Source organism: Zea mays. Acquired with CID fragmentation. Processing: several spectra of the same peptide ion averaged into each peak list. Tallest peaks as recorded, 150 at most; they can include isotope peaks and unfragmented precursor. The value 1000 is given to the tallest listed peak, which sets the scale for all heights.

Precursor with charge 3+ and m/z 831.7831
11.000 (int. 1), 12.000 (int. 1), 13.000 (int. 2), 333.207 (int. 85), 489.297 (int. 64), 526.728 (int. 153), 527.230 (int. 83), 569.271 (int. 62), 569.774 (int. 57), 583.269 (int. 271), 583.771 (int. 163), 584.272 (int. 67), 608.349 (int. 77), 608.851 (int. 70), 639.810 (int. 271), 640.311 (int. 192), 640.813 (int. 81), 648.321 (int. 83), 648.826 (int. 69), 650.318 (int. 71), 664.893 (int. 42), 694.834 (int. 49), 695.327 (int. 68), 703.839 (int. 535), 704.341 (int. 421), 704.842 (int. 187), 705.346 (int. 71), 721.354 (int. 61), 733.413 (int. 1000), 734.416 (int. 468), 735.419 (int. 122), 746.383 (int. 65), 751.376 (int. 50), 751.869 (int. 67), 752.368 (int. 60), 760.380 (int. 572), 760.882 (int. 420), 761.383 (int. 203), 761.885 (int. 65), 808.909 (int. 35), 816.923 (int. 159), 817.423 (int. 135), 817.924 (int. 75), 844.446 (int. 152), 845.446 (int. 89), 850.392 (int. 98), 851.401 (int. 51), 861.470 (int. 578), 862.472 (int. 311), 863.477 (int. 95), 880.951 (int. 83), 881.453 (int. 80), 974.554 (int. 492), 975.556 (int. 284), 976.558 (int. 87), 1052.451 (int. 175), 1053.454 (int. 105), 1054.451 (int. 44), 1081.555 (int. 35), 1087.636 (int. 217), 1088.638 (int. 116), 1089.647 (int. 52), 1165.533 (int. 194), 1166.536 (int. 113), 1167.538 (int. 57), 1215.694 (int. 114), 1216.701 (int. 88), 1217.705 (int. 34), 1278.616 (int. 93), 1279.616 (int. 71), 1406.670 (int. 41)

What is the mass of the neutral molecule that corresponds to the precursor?
First m/z − 1.00728, then × 3: 2492.327 Da.

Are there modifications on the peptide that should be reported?
Nope.

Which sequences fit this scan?
NVGHEIAESDLLQLLQPFGVVSK
Probability correct: 0.99
Competing matches: nothing close

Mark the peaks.
333.207 [y3]; 489.297 [y5]; 526.728 [b10++]; 527.230 [b10++ 13C]; 583.269 [b11++]; 583.771 [b11++ 13C]; 584.272 [b11++ 13C2]; 608.349 [y11++]; 608.851 [y11++ 13C]; 639.810 [b12++]; 640.311 [b12++ 13C]; 640.813 [b12++ 13C2]; 650.318 [b6]; 664.893 [y12++]; 694.834 [b13-H2O++]; 695.327 [b13-NH3++]; 703.839 [b13++]; 704.341 [b13++ 13C]; 704.842 [b13++ 13C2]; 705.346 [b13++ 13C3]; 721.354 [b7]; 733.413 [y7]; 734.416 [y7 13C]; 735.419 [y7 13C2]; 751.376 [b14-H2O++]; 751.869 [b14-NH3++]; 752.368 [b14-NH3++ 13C]; 760.380 [b14++]; 760.882 [b14++ 13C]; 761.383 [b14++ 13C2]; 761.885 [b14++ 13C3]; 816.923 [b15++]; 817.423 [b15++ 13C]; 817.924 [b15++ 13C2]; 844.446 [y8-NH3]; 845.446 [y8-NH3 13C]; 850.392 [b8]; 851.401 [b8 13C]; 861.470 [y8]; 862.472 [y8 13C]; 863.477 [y8 13C2]; 880.951 [b16++]; 881.453 [b16++ 13C]; 974.554 [y9]; 975.556 [y9 13C]; 976.558 [y9 13C2]; 1052.451 [b10]; 1053.454 [b10 13C]; 1054.451 [b10 13C2]; 1087.636 [y10]; 1088.638 [y10 13C]; 1089.647 [y10 13C2]; 1165.533 [b11]; 1166.536 [b11 13C]; 1167.538 [b11 13C2]; 1215.694 [y11]; 1216.701 [y11 13C]; 1217.705 [y11 13C2]; 1278.616 [b12]; 1279.616 [b12 13C]; 1406.670 [b13]